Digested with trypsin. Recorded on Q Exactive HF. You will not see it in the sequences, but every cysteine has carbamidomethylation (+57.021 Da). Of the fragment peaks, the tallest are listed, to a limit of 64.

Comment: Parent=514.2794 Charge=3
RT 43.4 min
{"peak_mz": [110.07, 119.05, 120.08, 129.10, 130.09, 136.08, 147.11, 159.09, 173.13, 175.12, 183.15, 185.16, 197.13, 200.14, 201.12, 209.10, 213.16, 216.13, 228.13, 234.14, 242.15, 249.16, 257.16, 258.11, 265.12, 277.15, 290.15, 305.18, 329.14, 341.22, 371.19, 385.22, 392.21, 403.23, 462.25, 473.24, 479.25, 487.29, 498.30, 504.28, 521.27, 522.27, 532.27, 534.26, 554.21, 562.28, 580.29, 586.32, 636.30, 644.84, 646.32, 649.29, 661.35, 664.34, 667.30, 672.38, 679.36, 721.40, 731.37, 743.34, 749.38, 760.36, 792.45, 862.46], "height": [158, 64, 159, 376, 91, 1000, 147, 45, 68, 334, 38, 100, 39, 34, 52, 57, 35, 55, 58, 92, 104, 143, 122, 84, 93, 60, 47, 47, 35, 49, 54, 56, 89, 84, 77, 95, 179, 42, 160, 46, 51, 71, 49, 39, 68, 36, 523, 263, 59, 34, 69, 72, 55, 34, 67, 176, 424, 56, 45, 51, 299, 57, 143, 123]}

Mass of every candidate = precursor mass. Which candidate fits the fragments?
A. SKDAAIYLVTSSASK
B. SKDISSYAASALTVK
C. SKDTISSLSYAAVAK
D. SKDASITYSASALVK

A; SKDAAIYLVTSSASK. In terms of matched b and y ions, the counts are 13 for A, 2 for B, 2 for C and 2 for D.

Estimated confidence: 0.99
Interpreted peaks:
147.11  y1
234.14  y2
305.18  y3
392.21  y4
479.25  y5
580.29  y6
679.36  y7
792.45  y8
216.13  b2
473.24  b5
586.32  b6
749.38  b7
862.46  b8
129.10  y1-H2O
130.09  y1-NH3
562.28  y6-H2O
661.35  y7-H2O
731.37  b7-H2O
173.13  internal-VT-CO
185.16  internal-LV-CO
201.12  internal-VT
213.16  internal-LV
249.16  internal-IY-CO
258.11  internal-DAA
277.15  internal-IY
371.19  internal-DAAI
136.08  imm. Y